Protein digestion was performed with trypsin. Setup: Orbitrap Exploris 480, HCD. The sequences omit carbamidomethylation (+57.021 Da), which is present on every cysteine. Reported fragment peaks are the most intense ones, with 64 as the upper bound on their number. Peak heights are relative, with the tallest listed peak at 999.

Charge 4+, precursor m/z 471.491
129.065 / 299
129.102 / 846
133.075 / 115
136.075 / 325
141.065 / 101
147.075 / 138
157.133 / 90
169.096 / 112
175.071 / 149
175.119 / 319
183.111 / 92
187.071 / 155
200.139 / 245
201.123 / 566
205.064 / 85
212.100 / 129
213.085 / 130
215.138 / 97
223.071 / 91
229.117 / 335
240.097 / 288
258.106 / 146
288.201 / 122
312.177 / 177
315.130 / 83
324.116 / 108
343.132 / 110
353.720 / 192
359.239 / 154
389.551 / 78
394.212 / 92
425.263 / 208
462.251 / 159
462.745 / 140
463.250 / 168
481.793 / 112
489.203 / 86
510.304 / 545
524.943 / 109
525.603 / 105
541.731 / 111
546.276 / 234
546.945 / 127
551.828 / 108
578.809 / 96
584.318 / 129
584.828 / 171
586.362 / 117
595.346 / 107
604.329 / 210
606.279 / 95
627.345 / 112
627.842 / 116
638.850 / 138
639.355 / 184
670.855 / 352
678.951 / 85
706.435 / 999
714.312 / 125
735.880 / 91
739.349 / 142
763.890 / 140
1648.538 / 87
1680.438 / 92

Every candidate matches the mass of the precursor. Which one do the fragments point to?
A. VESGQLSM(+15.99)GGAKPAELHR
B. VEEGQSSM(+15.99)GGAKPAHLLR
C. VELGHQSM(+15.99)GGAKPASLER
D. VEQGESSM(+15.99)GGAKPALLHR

D: VEQGESSM(+15.99)GGAKPALLHR. Compare the matched b and y ions: 4 for A, 10 for B, 2 for C and 12 for D.

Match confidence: confident, 99%
Matched peaks: 175.119 y1, 201.123 a2, 229.117 b2, 312.177 y2, 315.130 internal EQG, 353.720 y6++, 389.551 y11+++, 425.263 y3, 481.793 y9++, 510.304 y10++, 627.345 y12++, 627.842 y12++ 13C, 670.855 y13++, 706.435 y6, 763.890 y15++